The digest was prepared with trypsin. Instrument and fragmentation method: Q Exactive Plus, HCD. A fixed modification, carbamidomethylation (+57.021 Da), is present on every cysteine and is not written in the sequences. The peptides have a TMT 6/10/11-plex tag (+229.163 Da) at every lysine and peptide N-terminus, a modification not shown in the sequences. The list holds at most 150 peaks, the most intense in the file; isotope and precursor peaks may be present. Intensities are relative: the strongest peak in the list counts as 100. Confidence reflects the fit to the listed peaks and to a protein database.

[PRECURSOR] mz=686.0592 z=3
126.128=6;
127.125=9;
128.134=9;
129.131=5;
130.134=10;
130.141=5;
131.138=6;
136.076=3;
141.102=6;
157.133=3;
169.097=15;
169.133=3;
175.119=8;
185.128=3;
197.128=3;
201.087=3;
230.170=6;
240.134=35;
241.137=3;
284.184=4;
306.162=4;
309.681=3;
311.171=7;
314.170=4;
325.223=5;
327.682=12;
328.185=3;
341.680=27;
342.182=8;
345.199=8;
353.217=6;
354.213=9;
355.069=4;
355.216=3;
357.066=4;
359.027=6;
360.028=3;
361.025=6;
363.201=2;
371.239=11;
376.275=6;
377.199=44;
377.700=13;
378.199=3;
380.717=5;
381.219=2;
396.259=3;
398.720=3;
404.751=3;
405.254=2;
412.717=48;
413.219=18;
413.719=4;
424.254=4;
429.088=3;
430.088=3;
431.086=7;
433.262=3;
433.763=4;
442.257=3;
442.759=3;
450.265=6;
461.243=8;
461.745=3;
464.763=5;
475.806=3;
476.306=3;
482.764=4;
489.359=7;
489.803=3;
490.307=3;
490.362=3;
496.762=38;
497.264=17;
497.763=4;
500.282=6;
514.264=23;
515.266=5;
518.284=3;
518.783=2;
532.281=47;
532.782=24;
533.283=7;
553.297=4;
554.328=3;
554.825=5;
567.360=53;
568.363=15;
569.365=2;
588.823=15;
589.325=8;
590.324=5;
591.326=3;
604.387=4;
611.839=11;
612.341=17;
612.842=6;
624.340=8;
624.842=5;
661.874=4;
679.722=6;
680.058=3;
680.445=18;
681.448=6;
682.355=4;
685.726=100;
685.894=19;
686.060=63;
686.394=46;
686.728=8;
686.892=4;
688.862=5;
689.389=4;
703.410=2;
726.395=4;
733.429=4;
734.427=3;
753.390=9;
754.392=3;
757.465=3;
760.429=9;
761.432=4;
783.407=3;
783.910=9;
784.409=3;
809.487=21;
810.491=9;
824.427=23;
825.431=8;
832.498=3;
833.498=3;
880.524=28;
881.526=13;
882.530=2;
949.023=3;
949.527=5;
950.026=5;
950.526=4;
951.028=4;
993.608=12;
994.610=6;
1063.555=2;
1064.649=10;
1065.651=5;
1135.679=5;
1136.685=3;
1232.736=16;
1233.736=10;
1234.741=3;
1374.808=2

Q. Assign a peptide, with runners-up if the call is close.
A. M(+15.99)HPAAAPAALAELPVPVR
Certainty: firm

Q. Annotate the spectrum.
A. precursor+++ at 686.060, y5+ at 567.360, b6++ at 412.717, b9++ at 532.281, precursor+++ iso1 at 686.394, b8++ at 496.762, internal PAA at 240.134, y8+ at 880.524, b4++ at 341.680, b9++ iso1 at 532.782, b2+ at 514.264, b6+ at 824.427, y7+ at 809.487, y6+ at 680.445, b6++ iso1 at 413.219, b8++ iso1 at 497.264, y12+ at 1232.736, internal PA at 169.097, y5+ iso1 at 568.363, b10++ at 588.823, y8+ iso1 at 881.526, y9+ at 993.608, y3+ at 371.239, y12+ iso1 at 1233.736, y10+ at 1064.649, reporter at 130.134, b5+ at 753.390, b6-CH4SO+ at 760.429, y7+ iso1 at 810.491, reporter at 128.134, reporter at 127.125, y3-NH3+ at 354.213, b11++ at 624.340, b6+ iso1 at 825.431, b7++ at 461.243, b4++ iso1 at 342.182, y1+ at 175.119, b10++ iso1 at 589.325, precursor+++ iso2 at 686.728, internal PAAA at 311.171, b9++ iso2 at 533.283, internal PA-CO at 141.102, b2-CH4SO+ at 450.265, reporter at 131.138, y6+ iso1 at 681.448, y9+ iso1 at 994.610, whole tag at 230.170, internal PAAL at 353.217, reporter at 126.128, reporter at 130.141, b11++ iso1 at 624.842, y10+ iso1 at 1065.651, y11+ at 1135.679, reporter at 129.131, b12++ at 688.862, b2+ iso1 at 515.266, internal PAALAE at 553.297, b5-CH4SO+ at 689.389, internal LAE at 314.170, internal PAALA at 424.254, y5++ at 284.184, b6++ iso2 at 413.719, b8++ iso2 at 497.763, b4+ at 682.355, b6-CH4SO+ iso1 at 761.432, b3++ at 306.162, y12+ iso2 at 1234.741, internal PV at 197.128, internal AL at 185.128, b7++ iso1 at 461.745, y11+ iso1 at 1136.685, internal AE at 201.087, b5+ iso1 at 754.392, internal PV-CO at 169.133, internal AL-CO at 157.133, y3-NH3+ iso1 at 355.216, internal PAA iso1 at 241.137, b9+ at 1063.555, y14+ at 1374.808, y8+ iso2 at 882.530, y5+ iso2 at 569.365

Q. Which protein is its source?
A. Uncharacterized protein (E8L03_02615, A0ABX6NE63), residues 19 to 36; it is shared, with other genes numbering 1.

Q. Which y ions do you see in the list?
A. y1, y3, y5, y6, y7, y8, y9, y10, y11, y12 and y14.

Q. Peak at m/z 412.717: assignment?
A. m/z 412.717 represents b6++, namely the first 6 residues (MHPAAA), charge 2+.